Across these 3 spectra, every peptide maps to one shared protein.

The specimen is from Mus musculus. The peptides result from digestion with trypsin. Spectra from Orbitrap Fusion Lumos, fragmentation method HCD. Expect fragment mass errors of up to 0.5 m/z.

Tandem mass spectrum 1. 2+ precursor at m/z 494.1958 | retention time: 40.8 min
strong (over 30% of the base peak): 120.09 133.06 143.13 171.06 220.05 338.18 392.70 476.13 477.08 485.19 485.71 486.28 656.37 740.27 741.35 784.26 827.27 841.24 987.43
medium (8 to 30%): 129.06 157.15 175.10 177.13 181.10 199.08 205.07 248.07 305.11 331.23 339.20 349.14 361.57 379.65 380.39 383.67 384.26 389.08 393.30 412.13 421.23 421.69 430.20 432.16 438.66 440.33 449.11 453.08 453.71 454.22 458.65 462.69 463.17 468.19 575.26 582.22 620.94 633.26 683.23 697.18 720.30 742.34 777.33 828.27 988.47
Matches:
  C[Carbamidomethyl]SGTEDYR - 0.99
Fragment matches:
175.10 y1
338.18 y2
453.08 y3
582.22 y4
683.23 y5
740.27 y6
827.27 y7
248.07 b2
305.11 b3
157.15 y1-H2O
133.06 a1
220.05 a2
485.19 precursor-H2O²⁺
741.35 y6 M+1
828.27 y7 M+1

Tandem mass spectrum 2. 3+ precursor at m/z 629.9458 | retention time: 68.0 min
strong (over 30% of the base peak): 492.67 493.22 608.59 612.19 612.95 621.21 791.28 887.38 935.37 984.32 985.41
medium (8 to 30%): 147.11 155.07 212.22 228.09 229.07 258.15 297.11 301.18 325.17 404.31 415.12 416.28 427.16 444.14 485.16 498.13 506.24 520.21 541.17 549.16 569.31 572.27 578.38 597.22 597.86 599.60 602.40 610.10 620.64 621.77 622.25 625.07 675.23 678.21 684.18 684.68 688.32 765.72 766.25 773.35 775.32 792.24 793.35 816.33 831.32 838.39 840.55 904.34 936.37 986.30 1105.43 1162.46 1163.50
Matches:
  M[Oxidation]PM[Oxidation]QTGILPGC[Carbamidomethyl]EPC[Carbamidomethyl]HK - 0.99
Fragment matches:
147.11 y1
444.14 y3
541.17 y4
887.38 y7
984.32 y8
492.67 y8²⁺
549.16 y9²⁺
684.68 y12²⁺
520.21 b4
621.21 b5
678.21 b6
791.28 b7
904.34 b8
427.16 y3-NH3
773.35 b7-H2O
792.24 b7 M+1
985.41 y8 M+1

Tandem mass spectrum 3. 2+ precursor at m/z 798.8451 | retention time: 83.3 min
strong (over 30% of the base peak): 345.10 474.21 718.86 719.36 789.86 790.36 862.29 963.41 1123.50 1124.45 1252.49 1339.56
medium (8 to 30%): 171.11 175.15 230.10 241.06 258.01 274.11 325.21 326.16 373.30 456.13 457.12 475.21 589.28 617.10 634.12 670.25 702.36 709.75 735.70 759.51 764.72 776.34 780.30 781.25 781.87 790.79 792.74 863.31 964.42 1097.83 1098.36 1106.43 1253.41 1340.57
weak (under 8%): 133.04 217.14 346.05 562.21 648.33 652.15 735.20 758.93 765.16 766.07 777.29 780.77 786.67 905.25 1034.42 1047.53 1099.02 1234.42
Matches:
  C[Carbamidomethyl]PSEC[Carbamidomethyl]TC[Carbamidomethyl]LDTVVR - 0.99
Fragment matches:
175.15 y1
274.11 y2
373.30 y3
474.21 y4
589.28 y5
702.36 y6
862.29 y7
963.41 y8
1123.50 y9
562.21 y9²⁺
1252.49 y10
1339.56 y11
670.25 y11²⁺
718.86 y12²⁺
258.01 b2
345.10 b3
634.12 b5
735.20 b6
1106.43 y9-NH3
1234.42 y10-H2O
709.75 y12-H2O²⁺
241.06 b2-NH3
456.13 b4-H2O
617.10 b5-NH3
133.04 a1
230.10 a2
789.86 precursor-H2O²⁺
475.21 y4 M+1
863.31 y7 M+1
964.42 y8 M+1
1124.45 y9 M+1
1253.41 y10 M+1
1340.57 y11 M+1

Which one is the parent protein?
Slit homolog 2 protein (Slit2, Q9R1B9).